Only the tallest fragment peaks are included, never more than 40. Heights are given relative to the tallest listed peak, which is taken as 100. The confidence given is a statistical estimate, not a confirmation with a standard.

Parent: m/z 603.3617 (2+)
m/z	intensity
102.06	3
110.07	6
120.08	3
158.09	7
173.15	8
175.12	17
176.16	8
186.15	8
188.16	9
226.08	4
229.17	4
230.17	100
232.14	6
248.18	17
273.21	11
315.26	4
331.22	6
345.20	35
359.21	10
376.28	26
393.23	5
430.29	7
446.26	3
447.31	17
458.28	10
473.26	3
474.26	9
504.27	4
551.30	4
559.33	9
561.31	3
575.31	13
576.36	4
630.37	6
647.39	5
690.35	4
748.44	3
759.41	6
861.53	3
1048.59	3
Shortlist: {"(tmt)-DLTAEAK(tmt)": 0.99}
PTMs: a TMT 6/10/11-plex tag on the N-terminus and a TMT 6/10/11-plex tag on K7
Theoretical neutral mass: 1204.7069 Da
Intensity explained: 57%
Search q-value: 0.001
Precursor neutral mass: 1204.709 Da
Residues the ladder does not order: none
What each peak is:
230.17: whole tag
345.20: b1
376.28: y1
447.31: y2
458.28: b2
559.33: b3
430.29: a2
759.41: b5
630.37: b4
647.39: y4
576.36: y3
748.44: y5
102.06: Imm-E
861.53: y6

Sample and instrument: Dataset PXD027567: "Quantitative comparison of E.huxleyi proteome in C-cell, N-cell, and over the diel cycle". Source organism: Emiliania huxleyi. The proteins underwent trypsin digestion. Acquisition: HCD on Q Exactive HF.